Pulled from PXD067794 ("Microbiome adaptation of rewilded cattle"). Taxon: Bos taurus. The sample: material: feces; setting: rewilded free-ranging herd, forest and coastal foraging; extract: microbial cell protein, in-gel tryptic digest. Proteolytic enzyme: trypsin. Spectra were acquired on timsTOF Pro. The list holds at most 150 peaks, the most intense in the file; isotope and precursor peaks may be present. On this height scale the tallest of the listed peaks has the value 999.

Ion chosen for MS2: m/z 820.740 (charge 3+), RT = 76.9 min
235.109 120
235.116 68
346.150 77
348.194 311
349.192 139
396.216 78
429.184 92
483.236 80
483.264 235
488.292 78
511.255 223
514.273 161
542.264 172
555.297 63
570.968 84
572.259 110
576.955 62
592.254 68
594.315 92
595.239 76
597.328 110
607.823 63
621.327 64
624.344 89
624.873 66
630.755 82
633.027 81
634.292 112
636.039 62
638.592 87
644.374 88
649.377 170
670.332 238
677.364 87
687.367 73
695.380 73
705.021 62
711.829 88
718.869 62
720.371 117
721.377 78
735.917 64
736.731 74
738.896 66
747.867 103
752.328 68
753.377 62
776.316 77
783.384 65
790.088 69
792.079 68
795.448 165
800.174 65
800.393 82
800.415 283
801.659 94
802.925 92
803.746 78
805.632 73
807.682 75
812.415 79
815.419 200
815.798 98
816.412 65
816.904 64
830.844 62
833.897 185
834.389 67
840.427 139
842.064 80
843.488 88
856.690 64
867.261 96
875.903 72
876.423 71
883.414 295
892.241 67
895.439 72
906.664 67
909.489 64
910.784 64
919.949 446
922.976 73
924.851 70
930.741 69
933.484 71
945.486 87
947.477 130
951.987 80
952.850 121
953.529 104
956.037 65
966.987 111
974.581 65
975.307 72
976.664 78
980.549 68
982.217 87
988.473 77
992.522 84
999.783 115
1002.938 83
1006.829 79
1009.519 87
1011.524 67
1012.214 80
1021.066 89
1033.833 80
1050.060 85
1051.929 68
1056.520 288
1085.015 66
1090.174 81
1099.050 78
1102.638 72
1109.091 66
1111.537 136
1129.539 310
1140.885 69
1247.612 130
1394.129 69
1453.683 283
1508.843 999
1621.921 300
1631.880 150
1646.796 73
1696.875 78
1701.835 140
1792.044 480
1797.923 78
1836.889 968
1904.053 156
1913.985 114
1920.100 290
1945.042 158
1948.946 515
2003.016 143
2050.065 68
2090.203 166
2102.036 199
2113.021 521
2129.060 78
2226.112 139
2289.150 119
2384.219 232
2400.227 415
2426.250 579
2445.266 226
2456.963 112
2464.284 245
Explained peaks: 1129.539 [y9], 833.897 [y13^2], 883.414 [y14^2 +V], 1836.889 [y15 +A], 2113.021 [y17 +YI], 705.021 [y17^3], 2226.112 [y18 +I], 235.109 [b2 +SF], 348.194 [b3 +I], 511.255 [b4 +Y], 624.344 [b5 +I], 695.380 [b6 +A], 1111.537 [y9-H2O], 966.987 [y16-NH3^2], 677.364 [b6-H2O], 483.264 [a4], 634.292 [internal PIM(ox)EF]
Leading candidate: SFIYIAVM(ox)NYLPIM(ox)EFSHPR, 90%
Modified residues: oxidation on M8 and oxidation on M14
Formula: C115H170N26O30S2
Cleavages seen: 7 of 19
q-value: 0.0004